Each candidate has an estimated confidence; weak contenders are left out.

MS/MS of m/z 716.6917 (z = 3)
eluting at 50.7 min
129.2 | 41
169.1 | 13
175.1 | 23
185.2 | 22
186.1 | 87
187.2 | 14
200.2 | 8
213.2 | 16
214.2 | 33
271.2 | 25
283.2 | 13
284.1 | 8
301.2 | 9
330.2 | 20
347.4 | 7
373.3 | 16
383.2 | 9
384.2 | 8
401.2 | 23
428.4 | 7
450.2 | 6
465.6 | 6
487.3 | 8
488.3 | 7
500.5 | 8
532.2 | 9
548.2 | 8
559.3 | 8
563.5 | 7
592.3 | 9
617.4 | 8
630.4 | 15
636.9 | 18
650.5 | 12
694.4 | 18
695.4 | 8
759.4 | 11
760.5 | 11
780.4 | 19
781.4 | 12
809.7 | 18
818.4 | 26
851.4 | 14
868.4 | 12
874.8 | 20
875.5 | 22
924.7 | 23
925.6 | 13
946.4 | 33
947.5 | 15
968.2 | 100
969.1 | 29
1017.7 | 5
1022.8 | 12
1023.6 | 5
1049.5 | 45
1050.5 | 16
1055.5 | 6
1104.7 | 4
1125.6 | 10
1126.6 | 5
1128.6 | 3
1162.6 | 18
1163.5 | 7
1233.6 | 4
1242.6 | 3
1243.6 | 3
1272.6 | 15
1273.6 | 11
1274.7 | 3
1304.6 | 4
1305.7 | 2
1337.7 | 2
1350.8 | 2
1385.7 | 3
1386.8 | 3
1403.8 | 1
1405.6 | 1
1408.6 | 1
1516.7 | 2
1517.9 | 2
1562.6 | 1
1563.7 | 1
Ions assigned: y1+ (175.1), y3+ (373.3), y6+ (694.4), y7+ (781.4), y8+ (868.4), y10+ (1125.6), y10++ (563.5), y11+ (1272.6), y11++ (636.9), y12+ (1385.7), y13+ (1516.7), y14++ (809.7), y15++ (874.8), y16++ (924.7), y17++ (968.2), y18++ (1017.7), b2+ (214.2), b3+ (301.2), b9+ (1023.6), y8-NH3+ (851.4), b3-H2O+ (283.2), b4-NH3+ (383.2), a2+ (186.1), y6+ M+1 (695.4), y10+ M+1 (1126.6), y11+ M+1 (1273.6), y13+ M+1 (1517.9)
First choice: NVSVMTMIFKESSPSHPTR, 0.99
Formula: C92H150N26O29S2; Calculated monoisotopic mass: 2147.0503 Da; Precursor error: +1.4 ppm; Explained intensity: 44%; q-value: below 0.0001; From protein: Translation initiation factor eIF2B subunit epsilon (EIF2B5, Q13144); Location: 177-195; Measured neutral mass: 2147.053 Da; Order not fixed by the main ion series: K10-E11, P14-H16, P17-T18

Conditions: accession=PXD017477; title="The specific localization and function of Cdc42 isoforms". Source species: Homo sapiens. Sample conditions: strain: HEK; material: cell lysate; extract: GFP-Trap immunoprecipitation, on-bead trypsin/LysC digest; time: 2 days after transfection. Peptides were produced with trypsin as the protease. Instrument and fragmentation method: Orbitrap Fusion, HCD. The fragment scans are low resolution (about ±0.5 m/z).